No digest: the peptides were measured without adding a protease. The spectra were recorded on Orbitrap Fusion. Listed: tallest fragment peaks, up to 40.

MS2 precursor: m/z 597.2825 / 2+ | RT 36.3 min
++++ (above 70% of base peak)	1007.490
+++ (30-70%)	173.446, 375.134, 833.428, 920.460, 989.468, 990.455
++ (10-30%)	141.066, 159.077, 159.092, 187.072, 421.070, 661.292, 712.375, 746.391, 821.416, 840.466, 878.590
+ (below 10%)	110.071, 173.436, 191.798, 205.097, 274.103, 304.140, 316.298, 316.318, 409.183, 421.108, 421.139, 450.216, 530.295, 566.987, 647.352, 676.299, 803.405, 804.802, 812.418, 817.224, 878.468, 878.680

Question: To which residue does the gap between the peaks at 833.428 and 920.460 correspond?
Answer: The residue mass of serine (S) is 87.032, which matches the gap of 87.032.

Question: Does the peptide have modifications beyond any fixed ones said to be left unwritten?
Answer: No modification to report.

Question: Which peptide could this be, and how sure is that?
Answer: GESSSGRITNW - 99%

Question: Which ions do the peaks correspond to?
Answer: {"y1 +W": 205.097, "y6": 746.391, "y7 +S": 833.428, "y8 +S": 920.460, "y9 +S": 1007.490, "b2 +GE": 187.072, "b3 +S": 274.103, "b7": 661.292, "b10 +ITN": 989.468, "y9-NH3": 990.455, "a2": 159.077, "Imm-W": 159.092}

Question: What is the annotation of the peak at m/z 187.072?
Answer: The peak at m/z 187.072 is b2: the first 2 residues (GE), charge 1+.

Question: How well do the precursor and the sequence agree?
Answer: The mass error is +2.7 ppm, as the calculated m/z is 597.2809.

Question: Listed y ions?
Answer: y1, y6, y7, y8 and y9.